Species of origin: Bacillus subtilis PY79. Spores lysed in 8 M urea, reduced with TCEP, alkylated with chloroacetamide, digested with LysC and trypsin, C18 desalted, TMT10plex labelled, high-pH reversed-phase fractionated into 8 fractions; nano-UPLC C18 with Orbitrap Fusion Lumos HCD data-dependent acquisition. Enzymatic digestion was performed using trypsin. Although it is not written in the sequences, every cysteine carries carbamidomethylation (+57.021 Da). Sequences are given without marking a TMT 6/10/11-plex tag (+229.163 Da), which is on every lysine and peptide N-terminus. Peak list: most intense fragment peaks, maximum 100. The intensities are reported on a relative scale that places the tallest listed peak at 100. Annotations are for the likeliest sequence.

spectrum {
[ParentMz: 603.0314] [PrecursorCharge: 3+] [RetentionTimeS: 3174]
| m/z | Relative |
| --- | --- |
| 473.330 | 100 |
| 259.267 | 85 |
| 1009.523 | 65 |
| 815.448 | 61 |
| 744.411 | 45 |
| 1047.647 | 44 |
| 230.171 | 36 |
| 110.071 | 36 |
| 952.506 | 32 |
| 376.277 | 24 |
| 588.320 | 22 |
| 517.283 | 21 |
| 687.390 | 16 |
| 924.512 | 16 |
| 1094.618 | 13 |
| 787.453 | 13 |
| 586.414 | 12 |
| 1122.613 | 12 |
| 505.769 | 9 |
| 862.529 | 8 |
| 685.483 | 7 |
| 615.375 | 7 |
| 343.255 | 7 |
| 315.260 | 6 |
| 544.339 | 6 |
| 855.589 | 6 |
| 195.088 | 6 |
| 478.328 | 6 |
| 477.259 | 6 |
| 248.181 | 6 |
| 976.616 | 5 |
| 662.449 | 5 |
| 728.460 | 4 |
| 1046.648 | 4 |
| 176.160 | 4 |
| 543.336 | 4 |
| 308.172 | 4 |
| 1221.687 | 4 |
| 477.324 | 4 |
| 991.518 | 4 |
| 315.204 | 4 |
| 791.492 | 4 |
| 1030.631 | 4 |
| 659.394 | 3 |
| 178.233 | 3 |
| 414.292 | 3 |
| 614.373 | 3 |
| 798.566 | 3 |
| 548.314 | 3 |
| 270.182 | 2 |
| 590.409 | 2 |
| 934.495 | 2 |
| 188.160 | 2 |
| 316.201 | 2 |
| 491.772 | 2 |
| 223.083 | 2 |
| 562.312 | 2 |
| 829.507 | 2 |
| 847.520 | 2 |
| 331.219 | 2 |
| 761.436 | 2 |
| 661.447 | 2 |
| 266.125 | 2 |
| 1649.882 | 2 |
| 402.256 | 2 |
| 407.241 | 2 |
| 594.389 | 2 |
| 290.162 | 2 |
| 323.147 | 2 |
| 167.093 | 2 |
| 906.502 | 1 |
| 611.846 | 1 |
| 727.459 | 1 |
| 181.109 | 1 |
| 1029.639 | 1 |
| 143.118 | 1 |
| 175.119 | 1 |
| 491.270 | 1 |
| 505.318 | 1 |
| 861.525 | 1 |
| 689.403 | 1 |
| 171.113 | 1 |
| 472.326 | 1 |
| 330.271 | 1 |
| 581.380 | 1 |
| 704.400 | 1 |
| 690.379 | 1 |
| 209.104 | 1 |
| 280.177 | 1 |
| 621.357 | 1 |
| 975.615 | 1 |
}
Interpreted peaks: y1 376.277, y2 473.330, y3 586.414, y4 685.483, y5 798.566, y6 855.589, b1 331.219, b2 402.256, b3 517.283, b4 588.320, b5 687.390, b6 744.411, b7 815.448, b8 952.506, b9 1009.523, b10 1122.613, b11 1221.687, y7-NH3 975.615, b8-H2O 934.495, b9-H2O 991.518, a5 659.394, a7 787.453, a8 924.512, a10 1094.618, internal AV-CO 143.118, internal HG-CO 167.093, internal AV 171.113, internal AH-CO 181.109, internal HG 195.088, internal AH 209.104, internal GAH 266.125, internal GIV 270.182, internal HGI 308.172, internal GAHG 323.147, internal HGIV 407.241, H immonium 110.071, whole tag 230.171
Shortlist:
* TADAVGAHGIVIPK [0.99]
Elemental formula: C76[13C]8H141N19[15N]2O22 | Matched intensity: 67% | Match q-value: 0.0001 | Protein: Putative TrmH family tRNA/rRNA methyltransferase YacO (yacO, Q06753) | Residues: 117-130 | Residues whose order the peaks leave open: none
Probably co-isolated: LAEALTK/2 at m/z 602.39, with b2 414.292, y2 477.324, b3 543.336, y3 590.409, b4 614.373, y4 661.447, b5 727.459, y6 861.525